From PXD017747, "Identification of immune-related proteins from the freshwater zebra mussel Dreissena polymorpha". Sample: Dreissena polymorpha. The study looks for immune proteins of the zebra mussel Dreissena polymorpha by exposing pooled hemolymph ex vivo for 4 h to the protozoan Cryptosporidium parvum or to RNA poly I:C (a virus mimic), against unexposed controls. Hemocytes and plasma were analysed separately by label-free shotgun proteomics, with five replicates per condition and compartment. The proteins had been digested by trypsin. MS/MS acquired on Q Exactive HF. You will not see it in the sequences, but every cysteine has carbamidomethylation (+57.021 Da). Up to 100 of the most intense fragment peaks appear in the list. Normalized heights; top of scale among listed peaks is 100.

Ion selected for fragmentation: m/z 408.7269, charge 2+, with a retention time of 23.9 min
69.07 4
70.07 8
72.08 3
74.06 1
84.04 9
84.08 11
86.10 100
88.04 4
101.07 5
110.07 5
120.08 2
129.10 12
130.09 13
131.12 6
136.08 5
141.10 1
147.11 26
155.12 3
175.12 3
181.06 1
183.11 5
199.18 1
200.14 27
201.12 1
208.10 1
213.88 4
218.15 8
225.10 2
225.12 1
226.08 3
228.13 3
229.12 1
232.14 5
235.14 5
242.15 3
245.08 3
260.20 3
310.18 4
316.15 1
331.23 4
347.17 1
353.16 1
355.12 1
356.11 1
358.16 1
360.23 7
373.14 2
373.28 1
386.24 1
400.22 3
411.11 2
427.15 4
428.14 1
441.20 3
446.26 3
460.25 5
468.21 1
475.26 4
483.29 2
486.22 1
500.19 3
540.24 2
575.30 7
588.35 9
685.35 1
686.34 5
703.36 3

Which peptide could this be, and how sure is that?
1) IQEDIAK (prob. 99%)

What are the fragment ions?
- imm(E-H2O), 84.04
- imm(K-NH3), 84.08
- imm(L/I), 86.10
- imm(D), 88.04
- imm(Q), 101.07
- y1-H2O, 129.10
- y1-NH3, 130.09
- y1, 147.11
- y2-H2O, 200.14
- y2-NH3, 201.12
- y2, 218.15
- b2-NH3, 225.12
- DI internal, 229.12
- b2, 242.15
- ED internal, 245.08
- y3, 331.23
- QED-H2O internal, 355.12
- EDI internal, 358.16
- QED internal, 373.14
- y4, 446.26
- b4-H2O, 468.21
- b4, 486.22
- y5, 575.30
- y6-H2O, 685.35
- y6-NH3, 686.34
- y6, 703.36
Apparently also in the isolation window: SHAGM(ox)PFPPAAK, 3+, precursor 409.54. Ions: b2 225.10, b4 353.16, y4 386.24, y5 483.29, b5 500.19